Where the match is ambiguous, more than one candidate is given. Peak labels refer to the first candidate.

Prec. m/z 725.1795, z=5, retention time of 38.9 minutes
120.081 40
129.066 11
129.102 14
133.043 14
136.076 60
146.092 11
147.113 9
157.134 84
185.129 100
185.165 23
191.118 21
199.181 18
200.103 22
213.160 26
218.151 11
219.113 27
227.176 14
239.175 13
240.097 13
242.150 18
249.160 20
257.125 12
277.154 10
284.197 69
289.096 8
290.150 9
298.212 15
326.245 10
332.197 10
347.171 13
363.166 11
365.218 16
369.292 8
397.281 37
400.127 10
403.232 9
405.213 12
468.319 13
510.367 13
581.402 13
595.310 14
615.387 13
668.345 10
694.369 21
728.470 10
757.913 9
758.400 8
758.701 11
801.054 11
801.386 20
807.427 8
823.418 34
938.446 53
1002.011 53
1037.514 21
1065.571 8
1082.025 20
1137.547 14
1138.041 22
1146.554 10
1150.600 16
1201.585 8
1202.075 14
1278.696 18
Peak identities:
120.081  imm F
129.102  y1-H2O
133.043  imm C(cam)
136.076  imm Y
147.113  y1
157.134  a2
185.129  b2
185.165  LV-CO internal
191.118  AF-CO internal
199.181  LI-CO internal
200.103  AQ internal
213.160  LV internal
218.151  y2
219.113  AF internal
227.176  LI internal
242.150  LQ internal
249.160  YL-CO internal
257.125  QQ internal
277.154  YL internal
284.197  b3
289.096  QC[Carbamidomethyl] internal
290.150  AFA internal
298.212  LIA internal
326.245  LVL internal
332.197  IAF internal
347.171  FAQ internal
363.166  AQY internal
365.218  y3
397.281  b4
403.232  IAFA internal
405.213  QYL internal
510.367  b5
581.402  b6
595.310  y5
668.345  y17^3+
728.470  b7
757.913  y13^2+
823.418  y7
938.446  y8
1002.011  y17^2+
1037.514  y9
1082.025  y18^2+
1137.547  y19-NH3^2+
1138.041  y19-NH3^2+ iso1
1150.600  y10
1278.696  y11
Call: ALVLIAFAQYLQQC[Carbamidomethyl]PFEDHVKLVN[Deamidated]EVTEFAK
Confidence: 0.99
Runners-up: -
PTMs: carbamidomethylation on C14 and deamidation on N24; Chemical formula: C168H257N39O48S; Calculated monoisotopic mass: 3620.8589 Da; Precursor mass error: +0.6 ppm; Intensity explained: 84%; Backbone bonds with an ion: 18 of 30; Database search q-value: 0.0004; Protein: Albumin (ALB, P02768); Protein's organism: Homo sapiens; Precursor neutral mass: 3620.861 Da; Order not fixed by the main ion series: A1-L2, A8-Q13, P15-D18, H19-V20, E25-V26, T27-E28

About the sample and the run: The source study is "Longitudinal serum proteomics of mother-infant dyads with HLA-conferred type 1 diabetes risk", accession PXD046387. Source species: Homo sapiens. Conditions of this sample: material: serum; clinical group: HLA-conferred type 1 diabetes risk; time: time of delivery. Cleaved with trypsin. Instrument = Q Exactive HF; fragmentation = HCD.